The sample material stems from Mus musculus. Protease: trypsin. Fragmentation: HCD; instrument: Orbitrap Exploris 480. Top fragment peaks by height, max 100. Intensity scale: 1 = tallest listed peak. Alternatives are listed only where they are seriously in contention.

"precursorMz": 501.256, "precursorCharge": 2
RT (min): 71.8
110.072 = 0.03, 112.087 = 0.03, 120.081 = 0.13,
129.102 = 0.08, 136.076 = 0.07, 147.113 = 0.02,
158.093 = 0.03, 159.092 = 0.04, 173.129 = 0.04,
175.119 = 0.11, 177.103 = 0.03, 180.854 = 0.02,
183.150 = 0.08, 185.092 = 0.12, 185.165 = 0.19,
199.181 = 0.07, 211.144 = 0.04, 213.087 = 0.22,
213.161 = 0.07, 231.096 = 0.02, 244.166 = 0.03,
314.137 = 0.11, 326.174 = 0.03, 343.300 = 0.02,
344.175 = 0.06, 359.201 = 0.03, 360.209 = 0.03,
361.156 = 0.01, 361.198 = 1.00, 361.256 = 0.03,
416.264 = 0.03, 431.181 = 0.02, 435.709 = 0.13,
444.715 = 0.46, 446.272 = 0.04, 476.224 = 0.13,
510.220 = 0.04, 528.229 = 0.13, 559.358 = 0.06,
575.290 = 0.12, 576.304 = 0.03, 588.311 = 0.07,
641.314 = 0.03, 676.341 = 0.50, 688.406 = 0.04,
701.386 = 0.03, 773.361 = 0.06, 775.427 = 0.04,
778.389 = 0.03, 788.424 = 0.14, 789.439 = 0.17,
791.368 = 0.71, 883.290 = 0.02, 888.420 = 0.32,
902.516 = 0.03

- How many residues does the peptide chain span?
  Number of residues: 8.

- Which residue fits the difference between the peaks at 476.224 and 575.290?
  A gap of 99.066 fits valine (V), residue mass 99.068.

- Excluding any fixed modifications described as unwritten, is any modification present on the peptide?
  No, nothing to report.

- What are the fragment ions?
  175.119	y1
361.198	y2
476.224	y3
575.290	y4
676.341	y5
791.368	y6
888.420	y7
444.715	y7++
211.144	b2
326.174	b3
641.314	b6
158.093	y1-NH3
344.175	y2-NH3
773.361	y6-H2O
435.709	y7-H2O++
183.150	a2
185.092	int(PD-CO)
213.087	int(PD)
314.137	int(PDT)
528.229	int(PDTVD)
112.087	imm. R-NH3
159.092	imm. W

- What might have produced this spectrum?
  1. LPDTVDWR [99%]

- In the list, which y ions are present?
  y1, y2, y3, y4, y5, y6 and y7.

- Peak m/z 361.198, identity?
  m/z 361.198 is assigned as y2, that is, the last 2 residues (WR), charge 1+.

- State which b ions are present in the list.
  b2, b3 and b6.

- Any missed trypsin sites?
  There are none.